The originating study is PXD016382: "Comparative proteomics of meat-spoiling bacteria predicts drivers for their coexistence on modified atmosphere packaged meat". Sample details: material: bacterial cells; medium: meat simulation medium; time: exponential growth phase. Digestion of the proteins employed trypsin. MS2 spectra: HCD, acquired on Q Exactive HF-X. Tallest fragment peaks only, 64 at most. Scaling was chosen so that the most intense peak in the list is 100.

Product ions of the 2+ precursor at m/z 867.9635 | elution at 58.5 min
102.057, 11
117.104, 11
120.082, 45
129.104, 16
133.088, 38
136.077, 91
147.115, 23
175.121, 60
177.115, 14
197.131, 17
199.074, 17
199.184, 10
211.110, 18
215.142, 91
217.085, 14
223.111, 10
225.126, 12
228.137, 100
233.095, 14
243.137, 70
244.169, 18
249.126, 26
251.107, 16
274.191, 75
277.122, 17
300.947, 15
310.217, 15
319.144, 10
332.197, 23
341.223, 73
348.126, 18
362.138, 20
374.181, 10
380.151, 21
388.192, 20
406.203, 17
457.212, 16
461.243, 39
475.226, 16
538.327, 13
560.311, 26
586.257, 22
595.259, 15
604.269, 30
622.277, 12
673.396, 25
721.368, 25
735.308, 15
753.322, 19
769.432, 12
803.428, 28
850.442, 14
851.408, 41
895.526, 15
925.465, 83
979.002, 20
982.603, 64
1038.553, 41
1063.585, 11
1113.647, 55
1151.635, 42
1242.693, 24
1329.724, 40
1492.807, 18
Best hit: EIYSEMLPVLVEGQK
Confidence: high
Elemental formula: C78H127N17O25S | Matched intensity: 50% | Backbone bonds with an ion: 10 of 14 | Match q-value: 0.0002 | Source protein: DUF1129 family protein (RAK27_13035, A0AAW9K756) | Species: Carnobacterium maltaromaticum | Precursor neutral mass: 1733.912 Da | Residues the ladder does not order: E1-I2, L7-V9, G13-Q14
Ions assigned:
102.057 → a1
129.104 → y1-H2O
136.077 → Imm-Y
147.115 → y1
197.131 → internal PV
199.074 → internal SE-H2O
215.142 → a2
217.085 → internal SE
223.111 → internal YS-CO
225.126 → b2-H2O
233.095 → internal YS-H2O
243.137 → b2
251.107 → internal YS
310.217 → internal LPV
332.197 → y3
348.126 → internal SEM
362.138 → internal YSE-H2O
374.181 → internal EML
380.151 → internal YSE
388.192 → b3-H2O
406.203 → b3
461.243 → y4
475.226 → b4-H2O
538.327 → internal PVLVE
560.311 → y5
604.269 → b5-H2O
622.277 → b5
673.396 → y6
735.308 → b6-H2O
753.322 → b6
982.603 → y9
1113.647 → y10
1242.693 → y11
1329.724 → y12